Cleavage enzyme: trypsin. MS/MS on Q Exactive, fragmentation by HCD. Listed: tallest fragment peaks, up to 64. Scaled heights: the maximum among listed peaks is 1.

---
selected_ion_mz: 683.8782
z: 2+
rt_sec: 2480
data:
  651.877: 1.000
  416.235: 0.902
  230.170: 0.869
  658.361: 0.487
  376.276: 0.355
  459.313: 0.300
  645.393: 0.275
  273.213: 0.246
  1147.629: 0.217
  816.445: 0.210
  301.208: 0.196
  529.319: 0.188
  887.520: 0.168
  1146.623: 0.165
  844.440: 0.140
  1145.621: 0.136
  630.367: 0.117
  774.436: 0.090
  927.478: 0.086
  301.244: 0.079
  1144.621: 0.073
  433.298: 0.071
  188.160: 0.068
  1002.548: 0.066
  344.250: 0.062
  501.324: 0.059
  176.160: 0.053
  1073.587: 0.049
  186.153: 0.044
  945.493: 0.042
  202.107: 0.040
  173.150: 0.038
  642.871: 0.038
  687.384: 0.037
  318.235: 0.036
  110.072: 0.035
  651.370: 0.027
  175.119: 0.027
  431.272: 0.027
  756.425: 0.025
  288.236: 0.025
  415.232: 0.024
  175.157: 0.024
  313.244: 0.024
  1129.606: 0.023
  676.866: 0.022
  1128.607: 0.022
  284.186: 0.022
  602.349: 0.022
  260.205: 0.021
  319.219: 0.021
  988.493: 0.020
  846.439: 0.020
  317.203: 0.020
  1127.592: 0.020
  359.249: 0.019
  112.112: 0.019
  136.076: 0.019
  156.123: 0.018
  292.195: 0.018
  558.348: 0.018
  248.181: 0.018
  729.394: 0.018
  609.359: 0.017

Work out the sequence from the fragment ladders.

A neutral mass of 1365.742 Da follows from the precursor at m/z 683.8782 with charge 2+.

b fragments, read from the N-terminus, starting with one proton (1.007):
b1 301.208: +300.201 = A with the terminal +229.16
b2 416.235: +115.027 = D
b3 529.319: +113.084 = L/I
b4 658.361: +129.042 = E
b5 844.440: +186.079 = W
The gap from the last b ion to the whole peptide (MH+, less water) is 504.30, which corresponds to a gap consistent with K(+229.16) + M(+15.99)

These singly charged ions give only part of the sequence: [+229.1629]-ADLEW[504.30 Da]. L = Leu or Ile.

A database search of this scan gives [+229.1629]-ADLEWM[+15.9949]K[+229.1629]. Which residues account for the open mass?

M[+15.9949]K[+229.1629] accounts for the 504.30 gap (calc. 504.293).
Whole peptide: calculated 1365.737 Da, measured 1365.742.

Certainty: 0.99
Peak annotations: intact tag at 230.170; a1 at 273.213; b1 at 301.208; y1-NH3 at 359.249; y1 at 376.276; b2 at 416.235; y2-CH4SO at 459.313; a3 at 501.324; b3 at 529.319; a4 at 630.367; y3-CH4SO at 645.393; prec-CH4SO++ at 651.877; b4 at 658.361; y4-CH4SO at 774.436; a5 at 816.445; b5 at 844.440; y5-CH4SO at 887.520; b6-CH4SO at 927.478; y6-CH4SO at 1002.548